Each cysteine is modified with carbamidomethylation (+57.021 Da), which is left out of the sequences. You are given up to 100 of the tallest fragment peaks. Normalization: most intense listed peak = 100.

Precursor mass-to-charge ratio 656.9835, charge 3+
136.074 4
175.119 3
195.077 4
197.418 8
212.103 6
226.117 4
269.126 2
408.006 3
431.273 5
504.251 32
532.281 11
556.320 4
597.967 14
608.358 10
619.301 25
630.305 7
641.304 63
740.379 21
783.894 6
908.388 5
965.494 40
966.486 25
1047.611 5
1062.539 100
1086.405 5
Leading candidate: NPGAM(+15.99)KEYPPQVHGNTGR
Estimated confidence: probable, 90%
Mods: oxidation on M5
Cleavages seen: 8 of 17
From protein: Amino acid permease/ SLC12A domain-containing protein (SMACR_09625, A0A8S8ZFP5)
Position in protein: 233-250
Species: Sordaria macrospora
Order taken from the database: N1-P2, A4-Y8, P10-Q11, G14-G17
Peak labels:
  136.074 Y immonium
  175.119 y1
  195.077 b2-NH3
  212.103 b2
  226.117 int. PQ
  269.126 b3
  504.251 y5
  641.304 y6
  740.379 y7
  965.494 y9
  1062.539 y10

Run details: This one is from Sordaria macrospora. Conditions of this sample: strain: R19027 (wild type); genotype: wild type; genome: PRJNA391581; material: mycelium; time: 7 days; medium: BMM liquid medium; method: trypsin digestion, pH 8. Peptides were produced with trypsin as the protease.